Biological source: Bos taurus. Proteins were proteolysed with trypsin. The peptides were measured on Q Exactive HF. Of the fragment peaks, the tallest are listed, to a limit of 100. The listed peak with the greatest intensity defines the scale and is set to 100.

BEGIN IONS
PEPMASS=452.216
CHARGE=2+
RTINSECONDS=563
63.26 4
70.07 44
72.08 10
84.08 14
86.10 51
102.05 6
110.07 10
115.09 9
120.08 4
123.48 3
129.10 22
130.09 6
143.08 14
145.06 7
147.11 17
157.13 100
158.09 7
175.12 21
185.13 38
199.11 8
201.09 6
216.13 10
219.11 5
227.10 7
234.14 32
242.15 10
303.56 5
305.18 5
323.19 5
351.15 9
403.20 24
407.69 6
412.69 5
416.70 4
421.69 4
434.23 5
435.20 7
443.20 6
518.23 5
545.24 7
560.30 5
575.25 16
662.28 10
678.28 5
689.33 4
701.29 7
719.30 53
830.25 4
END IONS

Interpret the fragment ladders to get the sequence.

The precursor's neutral mass is 902.417 Da, given m/z 452.216 and charge 2+.

Start at 19.018 (water plus a proton) and follow the y series from the C-terminus:
y1 175.12: +156.10 = R
y 403.20: +228.08 = perhaps M + P, or N + N (order unknown)
y 518.23: +115.03 = D
y 575.25: +57.02 = G
y 662.28: +87.03 = S
y 719.30: +57.02 = G
From the last y ion up to MH+: 184.12 = perhaps A + L/I (order unknown)

b ions in order from the N-terminus, measured from a proton (1.007):
b2 185.13: +184.12 = perhaps A + L/I (order unknown)
b3 242.15: +57.02 = G

What the steps support is [184.12]GSGD[228.08]R; they leave the rest open.

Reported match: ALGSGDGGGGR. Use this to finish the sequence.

The gap of 184.12 is AL, calculated 184.121.
The gap of 228.08 is GGGG, calculated 228.086.
Whole peptide: calculated 902.421 Da, measured 902.417.

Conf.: firm
Labelled peaks:
- 86.10: immonium L/I
- 145.06: GS internal
- 157.13: a2
- 158.09: y1-NH3
- 175.12: y1
- 185.13: b2
- 242.15: b3
- 351.15: y9-H2O(2+)
- 403.20: y5
- 407.69: y10-H2O(2+)
- 416.70: y10(2+)
- 518.23: y6
- 575.25: y7
- 662.28: y8
- 701.29: y9-H2O
- 719.30: y9